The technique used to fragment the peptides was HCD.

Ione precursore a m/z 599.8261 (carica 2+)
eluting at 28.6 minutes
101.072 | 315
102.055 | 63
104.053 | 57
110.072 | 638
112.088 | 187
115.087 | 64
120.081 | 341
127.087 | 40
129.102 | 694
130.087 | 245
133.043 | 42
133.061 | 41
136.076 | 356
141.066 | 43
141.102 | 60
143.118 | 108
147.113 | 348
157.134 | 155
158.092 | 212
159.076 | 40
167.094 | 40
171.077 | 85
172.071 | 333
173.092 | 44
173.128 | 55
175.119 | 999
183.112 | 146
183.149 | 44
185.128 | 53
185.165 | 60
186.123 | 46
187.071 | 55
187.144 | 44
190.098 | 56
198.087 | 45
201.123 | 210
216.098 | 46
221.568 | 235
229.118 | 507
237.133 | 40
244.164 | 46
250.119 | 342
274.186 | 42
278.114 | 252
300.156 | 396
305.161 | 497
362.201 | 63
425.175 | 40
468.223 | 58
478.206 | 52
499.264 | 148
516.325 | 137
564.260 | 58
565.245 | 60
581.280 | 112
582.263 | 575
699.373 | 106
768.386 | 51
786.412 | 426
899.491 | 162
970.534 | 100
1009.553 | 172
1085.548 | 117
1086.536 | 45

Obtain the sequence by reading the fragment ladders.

A precursor at m/z 599.8261 with charge 2+ means a neutral mass of 1197.638 Da.

y series, C-terminal end first, starting from the mass of water plus a proton (19.018):
y1 147.113: +128.095 = K
y3 362.201: +215.088 = a mass that would fit N + T, or Q + S
y4 499.264: +137.063 = H
y6 699.373: +200.109 = a mass that would fit L/I + S, or T + V
y7 786.412: +87.039 = S
y8 899.491: +113.079 = L/I
y9 970.534: +71.043 = A
y10 1085.548: +115.014 = D
Remaining mass between the last y ion and MH+: 113.10 = L/I

Series: b; read from: N-terminus; start: a proton (1.007):
b2 229.118: +228.111 = a mass that would fit D + L/I, or E + V, or M + P
b3 300.156: +71.038 = A

So far the sequence reads LDALS[gap 200.109]H[gap 215.088]K, with masses in place of the unread parts. Read L as L or I.

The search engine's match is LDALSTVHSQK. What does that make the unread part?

Gap 200.109 -> TV (200.116)
Gap 215.088 -> SQ (215.091)
The whole peptide comes to 1197.635 Da, against 1197.638 measured.

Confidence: very high
Marked peaks: y1 +K (147.113), y3 +SQ (362.201), y4 +H (499.264), y6 +TV (699.373), y7 +S (786.412), y8 +L (899.491), y9 +A (970.534), y10 +D (1085.548), b2 +LD (229.118), b3 +A (300.156), y1-18 (129.102), y1-17 (130.087), a2 (201.123), Q immonium (101.072), H immonium (110.072)